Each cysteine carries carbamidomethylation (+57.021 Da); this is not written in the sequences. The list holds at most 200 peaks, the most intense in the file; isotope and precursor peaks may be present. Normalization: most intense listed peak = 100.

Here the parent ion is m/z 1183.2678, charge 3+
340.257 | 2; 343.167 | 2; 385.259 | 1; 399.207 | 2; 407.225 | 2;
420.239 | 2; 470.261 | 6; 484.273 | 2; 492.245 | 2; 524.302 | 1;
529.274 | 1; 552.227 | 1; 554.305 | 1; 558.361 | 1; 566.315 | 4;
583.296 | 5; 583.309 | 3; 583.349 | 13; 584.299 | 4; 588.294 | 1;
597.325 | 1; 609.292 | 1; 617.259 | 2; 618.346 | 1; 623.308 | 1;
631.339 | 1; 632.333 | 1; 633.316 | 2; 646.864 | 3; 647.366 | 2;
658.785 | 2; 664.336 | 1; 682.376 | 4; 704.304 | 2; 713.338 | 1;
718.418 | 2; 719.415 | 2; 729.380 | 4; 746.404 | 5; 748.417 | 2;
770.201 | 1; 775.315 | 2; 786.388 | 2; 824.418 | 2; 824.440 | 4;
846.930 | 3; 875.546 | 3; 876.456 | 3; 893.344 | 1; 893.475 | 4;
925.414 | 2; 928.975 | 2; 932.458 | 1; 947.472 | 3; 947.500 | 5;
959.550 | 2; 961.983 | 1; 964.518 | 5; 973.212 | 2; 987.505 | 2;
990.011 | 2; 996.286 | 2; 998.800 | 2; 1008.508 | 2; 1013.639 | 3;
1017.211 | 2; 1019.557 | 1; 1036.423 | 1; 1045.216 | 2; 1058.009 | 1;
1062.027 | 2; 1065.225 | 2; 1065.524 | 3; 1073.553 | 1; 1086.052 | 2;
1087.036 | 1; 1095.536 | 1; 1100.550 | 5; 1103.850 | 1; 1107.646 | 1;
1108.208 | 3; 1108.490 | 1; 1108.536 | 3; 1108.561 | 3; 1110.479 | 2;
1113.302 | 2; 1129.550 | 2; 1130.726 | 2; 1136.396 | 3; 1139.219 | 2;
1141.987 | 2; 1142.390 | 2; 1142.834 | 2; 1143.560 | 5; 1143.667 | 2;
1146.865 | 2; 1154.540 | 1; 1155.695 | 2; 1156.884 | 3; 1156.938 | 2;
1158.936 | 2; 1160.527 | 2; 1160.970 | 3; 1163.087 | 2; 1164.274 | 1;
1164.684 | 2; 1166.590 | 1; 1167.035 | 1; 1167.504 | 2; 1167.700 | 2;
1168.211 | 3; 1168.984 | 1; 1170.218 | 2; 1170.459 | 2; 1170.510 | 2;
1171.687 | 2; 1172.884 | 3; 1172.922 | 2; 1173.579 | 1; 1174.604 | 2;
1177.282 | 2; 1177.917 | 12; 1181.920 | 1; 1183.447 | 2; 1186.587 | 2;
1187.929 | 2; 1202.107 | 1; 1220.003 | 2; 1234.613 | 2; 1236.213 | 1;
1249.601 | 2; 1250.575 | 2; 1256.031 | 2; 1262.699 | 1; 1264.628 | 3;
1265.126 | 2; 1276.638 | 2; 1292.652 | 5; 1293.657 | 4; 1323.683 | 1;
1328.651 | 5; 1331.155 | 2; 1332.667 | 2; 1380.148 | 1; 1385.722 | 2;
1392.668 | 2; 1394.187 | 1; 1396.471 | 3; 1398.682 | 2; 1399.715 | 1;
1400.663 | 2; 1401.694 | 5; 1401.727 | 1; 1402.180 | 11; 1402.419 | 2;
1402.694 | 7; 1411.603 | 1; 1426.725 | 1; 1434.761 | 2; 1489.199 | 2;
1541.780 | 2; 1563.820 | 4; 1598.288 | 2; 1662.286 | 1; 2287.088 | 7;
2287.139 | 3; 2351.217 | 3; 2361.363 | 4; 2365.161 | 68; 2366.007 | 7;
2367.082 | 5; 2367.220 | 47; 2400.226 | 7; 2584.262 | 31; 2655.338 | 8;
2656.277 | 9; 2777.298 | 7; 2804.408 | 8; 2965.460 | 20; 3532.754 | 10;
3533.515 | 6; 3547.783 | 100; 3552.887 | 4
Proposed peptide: LIENLYFAGQINGTTGYEEAAGQGLIAGINAHNK - 90%
Precursor error: +2.0 ppm | Backbone bonds with an ion: 16 of 33 | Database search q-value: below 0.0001 | Source protein: tRNA uridine 5-carboxymethylaminomethyl modification enzyme MnmG (mnmG, A0A3M7LF39) | Protein's organism: Chryseobacterium nematophagum | Measured neutral mass: 3546.782 Da
What each peak is: y5 583.296; y8 824.440; y11 1107.646; y12 2+ 618.346; y13 2+ 646.864; y14 2+ 682.376; y15 1434.761; y16 1563.820; y17 2+ 846.930; y21 2+ 1058.009; y23 2+ 1143.560; y26 2584.262; y26 2+ 1292.652; y27 2655.338; y28 2+ 1401.694; b4 470.261; b5 583.349; b6 746.404; b7 893.475; b8 964.518; b11 1262.699; b29 2965.460; y28-H2O 2+ 1392.668; b5-NH3 566.315; b6-NH3 729.380; b7-NH3 876.456; b8-NH3 947.500; a6 718.418; p-H2O 3+ 1177.282; p 3547.783; y5 isotope 584.299; y13 2+ isotope 647.366

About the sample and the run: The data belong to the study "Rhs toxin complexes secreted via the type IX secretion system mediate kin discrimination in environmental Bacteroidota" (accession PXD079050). Taxonomy: Chryseobacterium nematophagum. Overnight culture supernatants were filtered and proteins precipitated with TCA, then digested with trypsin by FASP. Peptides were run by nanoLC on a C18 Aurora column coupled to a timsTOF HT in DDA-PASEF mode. Experimental condition: material: culture supernatant (secreted proteins); time: overnight culture; extract: TCA precipitation. Digestion protease: trypsin. The spectra were recorded on timsTOF HT.